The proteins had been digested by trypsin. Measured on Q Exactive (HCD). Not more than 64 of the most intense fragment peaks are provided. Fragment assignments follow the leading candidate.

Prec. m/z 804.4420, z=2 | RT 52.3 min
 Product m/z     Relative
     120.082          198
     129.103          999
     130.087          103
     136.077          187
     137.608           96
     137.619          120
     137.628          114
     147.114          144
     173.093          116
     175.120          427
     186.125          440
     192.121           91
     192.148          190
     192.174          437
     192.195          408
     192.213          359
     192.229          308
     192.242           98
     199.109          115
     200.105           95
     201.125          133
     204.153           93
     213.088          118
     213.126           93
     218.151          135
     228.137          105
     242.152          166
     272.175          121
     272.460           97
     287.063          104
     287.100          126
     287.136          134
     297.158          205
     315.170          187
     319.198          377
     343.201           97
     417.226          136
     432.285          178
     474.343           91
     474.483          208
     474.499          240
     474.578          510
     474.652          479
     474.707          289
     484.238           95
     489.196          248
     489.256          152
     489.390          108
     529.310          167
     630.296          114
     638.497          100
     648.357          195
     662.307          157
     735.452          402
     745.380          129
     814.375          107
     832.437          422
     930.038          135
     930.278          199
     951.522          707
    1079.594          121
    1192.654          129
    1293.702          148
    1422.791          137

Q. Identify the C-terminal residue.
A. Lysine (K)

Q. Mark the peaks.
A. 120.082 imm(F), 129.103 y1-H2O+, 130.087 y1-NH3+, 147.114 y1+, 186.125 b2+, 201.125 y2-NH3+, 218.151 y2+, 297.158 b3-H2O+, 315.170 b3+, 319.198 y3+, 343.201 int(TLQ), 432.285 y4+, 529.310 b5+, 648.357 y6+, 951.522 y9+, 1079.594 y10+, 1192.654 y11+, 1293.702 y12+

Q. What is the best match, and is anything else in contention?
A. {"GKETLQGFVTDITAK": "confident"}

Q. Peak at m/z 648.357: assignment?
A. m/z: 648.357 | Ion: y6+ | Description: the last 6 residues (TDITAK), charge 1+

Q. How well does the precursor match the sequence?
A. The theoretical value, m/z 804.4356, yields a relative error of +8.0 ppm.

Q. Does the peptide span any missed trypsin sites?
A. 1 found, after K2.